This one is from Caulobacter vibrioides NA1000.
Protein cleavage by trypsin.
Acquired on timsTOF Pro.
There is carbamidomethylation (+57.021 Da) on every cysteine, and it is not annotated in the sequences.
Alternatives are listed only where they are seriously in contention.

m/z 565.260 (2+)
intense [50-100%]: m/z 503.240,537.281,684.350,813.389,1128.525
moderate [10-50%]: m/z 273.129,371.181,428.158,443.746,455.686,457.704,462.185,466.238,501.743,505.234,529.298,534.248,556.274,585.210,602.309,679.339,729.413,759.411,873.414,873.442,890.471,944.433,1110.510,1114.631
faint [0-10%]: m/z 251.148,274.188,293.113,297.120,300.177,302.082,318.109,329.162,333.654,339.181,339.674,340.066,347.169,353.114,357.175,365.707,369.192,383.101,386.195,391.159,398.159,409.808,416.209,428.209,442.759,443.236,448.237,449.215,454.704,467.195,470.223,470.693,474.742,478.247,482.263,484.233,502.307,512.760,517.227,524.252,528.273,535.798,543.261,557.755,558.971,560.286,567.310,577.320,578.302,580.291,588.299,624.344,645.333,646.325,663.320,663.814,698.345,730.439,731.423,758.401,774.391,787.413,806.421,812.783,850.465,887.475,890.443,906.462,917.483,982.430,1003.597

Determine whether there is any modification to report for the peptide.
Modifications to report: none.

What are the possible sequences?
1. GGAMEFAQYR (0.99)

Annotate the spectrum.
428.158 b5-H2O | 449.215 y3-NH3 | 466.238 y3 | 537.281 y4 | 684.350 y5 | 813.389 y6 | 944.433 y7